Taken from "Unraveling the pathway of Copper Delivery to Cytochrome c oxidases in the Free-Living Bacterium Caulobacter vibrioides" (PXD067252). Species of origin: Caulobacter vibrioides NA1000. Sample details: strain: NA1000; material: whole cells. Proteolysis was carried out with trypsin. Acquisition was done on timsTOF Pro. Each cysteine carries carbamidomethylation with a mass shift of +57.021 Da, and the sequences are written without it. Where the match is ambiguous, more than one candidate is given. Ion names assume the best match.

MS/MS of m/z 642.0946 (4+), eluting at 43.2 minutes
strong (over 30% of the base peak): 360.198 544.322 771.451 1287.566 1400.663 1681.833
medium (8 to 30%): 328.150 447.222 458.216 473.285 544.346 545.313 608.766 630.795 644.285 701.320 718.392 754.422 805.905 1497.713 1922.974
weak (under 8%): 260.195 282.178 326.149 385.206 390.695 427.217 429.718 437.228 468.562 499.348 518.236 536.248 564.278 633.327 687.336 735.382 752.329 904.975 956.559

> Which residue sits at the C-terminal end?
The residue is arginine (R).

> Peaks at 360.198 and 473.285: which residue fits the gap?
Observed 113.087, residue mass 113.084, matched to leucine or isoleucine (L/I).

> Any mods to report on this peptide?
No modifications to list.

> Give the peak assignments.
544.32 y5, 1681.83 b15, 360.20 y3, 1287.57 b11, 771.45 y7, 1400.66 b12, 473.29 y4, 754.42 y7-NH3, 644.29 b11^2+, 1497.71 b13, 1922.97 b17, 805.91 b14^2+, 328.15 internal-PET, 608.77 b10^2+, 536.25 internal-PETHA, 752.33 b6

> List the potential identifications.
- IGEWHEPETHAIPLAIQVALGQR 99%

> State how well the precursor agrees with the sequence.
Taking 642.0948 as the calculated m/z, the error equals -0.3 ppm.

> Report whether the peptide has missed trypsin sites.
The peptide contains none.

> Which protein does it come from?
UDP-glucose 4-epimerase (CCNA_02466, A0A0H3CAI7), residues 180 to 202.